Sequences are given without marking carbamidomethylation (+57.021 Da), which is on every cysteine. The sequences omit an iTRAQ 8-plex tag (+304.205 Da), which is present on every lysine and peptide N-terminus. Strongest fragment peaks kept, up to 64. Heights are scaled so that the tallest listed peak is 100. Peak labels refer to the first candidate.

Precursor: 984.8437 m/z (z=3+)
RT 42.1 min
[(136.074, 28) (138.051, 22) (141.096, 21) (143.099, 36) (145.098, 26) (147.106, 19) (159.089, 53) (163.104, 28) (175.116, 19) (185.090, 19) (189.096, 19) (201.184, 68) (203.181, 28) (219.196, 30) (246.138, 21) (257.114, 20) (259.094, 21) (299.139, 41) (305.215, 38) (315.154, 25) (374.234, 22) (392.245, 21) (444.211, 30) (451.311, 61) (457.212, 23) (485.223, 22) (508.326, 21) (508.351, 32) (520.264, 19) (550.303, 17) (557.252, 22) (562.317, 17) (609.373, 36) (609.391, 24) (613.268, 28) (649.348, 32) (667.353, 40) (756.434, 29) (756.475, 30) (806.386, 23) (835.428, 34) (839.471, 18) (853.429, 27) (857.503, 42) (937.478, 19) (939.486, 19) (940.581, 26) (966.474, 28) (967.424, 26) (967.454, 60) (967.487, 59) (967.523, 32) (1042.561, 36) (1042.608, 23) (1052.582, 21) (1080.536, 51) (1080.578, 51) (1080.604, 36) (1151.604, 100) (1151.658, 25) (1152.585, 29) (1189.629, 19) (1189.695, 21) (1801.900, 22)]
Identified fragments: y(1) 451.311, y(3) 609.391, y(5) 857.503, y(8) 1189.629, y(13) 1801.900, b(1) 392.245, b(4) 667.353, b(5) 853.429, b(6) 967.487, b(7) 1080.578, b(8) 1151.604, b(3)-H2O 562.317, b(4)-H2O 649.348, b(5)-H2O 835.428, a(6) 939.486, internal-PSNWQ 613.268, imm(W) 159.089, cleaved tag 305.215
Putative IDs:
1. SSTSWNIAPSNWQFGQTFTGK - 0.99
Error: +2.2 ppm; Cleavages seen: 10 of 20; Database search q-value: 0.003; Species: Arachis hypogaea; Measured neutral mass: 2951.509 Da

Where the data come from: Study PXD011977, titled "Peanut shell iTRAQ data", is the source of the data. Origin (species): Arachis hypogaea. Proteins were cut into peptides with trypsin. The measurements were made on TripleTOF 5600.